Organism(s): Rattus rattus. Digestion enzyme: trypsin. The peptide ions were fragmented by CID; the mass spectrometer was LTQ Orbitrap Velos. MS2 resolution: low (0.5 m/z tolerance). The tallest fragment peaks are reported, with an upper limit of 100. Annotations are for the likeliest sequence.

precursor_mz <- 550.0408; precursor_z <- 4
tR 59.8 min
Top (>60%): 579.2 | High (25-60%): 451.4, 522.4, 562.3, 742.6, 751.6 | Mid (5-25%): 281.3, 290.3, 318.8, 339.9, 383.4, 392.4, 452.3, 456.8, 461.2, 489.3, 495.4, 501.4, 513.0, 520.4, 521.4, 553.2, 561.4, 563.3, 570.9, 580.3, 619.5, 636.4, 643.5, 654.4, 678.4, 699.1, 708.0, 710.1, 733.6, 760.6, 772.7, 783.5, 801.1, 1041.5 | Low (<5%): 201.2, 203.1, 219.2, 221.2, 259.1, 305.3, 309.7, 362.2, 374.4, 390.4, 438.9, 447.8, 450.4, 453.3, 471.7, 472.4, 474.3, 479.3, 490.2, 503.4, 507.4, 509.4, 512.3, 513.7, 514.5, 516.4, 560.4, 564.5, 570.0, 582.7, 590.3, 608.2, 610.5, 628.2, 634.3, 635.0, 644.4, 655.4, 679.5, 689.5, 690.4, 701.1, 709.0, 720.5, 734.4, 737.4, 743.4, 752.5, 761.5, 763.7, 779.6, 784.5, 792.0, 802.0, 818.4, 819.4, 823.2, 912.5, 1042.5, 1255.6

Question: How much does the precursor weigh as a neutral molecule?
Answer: The calculation (m/z − 1.00728) × 4 returns 2196.134 Da.

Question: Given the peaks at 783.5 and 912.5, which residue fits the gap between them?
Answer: Gap of 129.0 observed, consistent with residue mass 129.0 for glutamate (E).

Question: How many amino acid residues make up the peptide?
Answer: Length: 13 residues.

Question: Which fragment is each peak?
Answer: 290.3 (y2²⁺), 339.9 (y3²⁺), 451.4 (y1), 456.8 (b5²⁺), 521.4 (b6²⁺), 561.4 (y2-H2O), 570.9 (b7²⁺), 579.2 (y7²⁺ or y2), 636.4 (b3-H2O), 643.5 (y8²⁺), 654.4 (b3), 655.4 (b3+i), 708.0 (y9²⁺), 751.6 (b10-H2O²⁺), 760.6 (b10²⁺), 779.6 (y4), 783.5 (b4), 784.5 (b4+i), 801.1 (b11-H2O²⁺), 912.5 (b5), 1041.5 (b6), 1042.5 (b6+i), 1255.6 (b8)

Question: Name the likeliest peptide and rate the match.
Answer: (+304.21)-FTTEEEVDYTVQK(+304.21)
Certainty: confident

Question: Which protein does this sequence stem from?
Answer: Cysteine desulfurase (Nfs1, Q99P39, Rattus norvegicus), residues 407 to 419.

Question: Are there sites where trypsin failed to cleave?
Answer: The peptide contains none.

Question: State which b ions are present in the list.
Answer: b3, b4, b5, b6, b7, b8 and b10.

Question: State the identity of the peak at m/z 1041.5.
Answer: That's b6 at m/z 1041.5, in other words the first 6 residues (FTTEEE), charge 1+.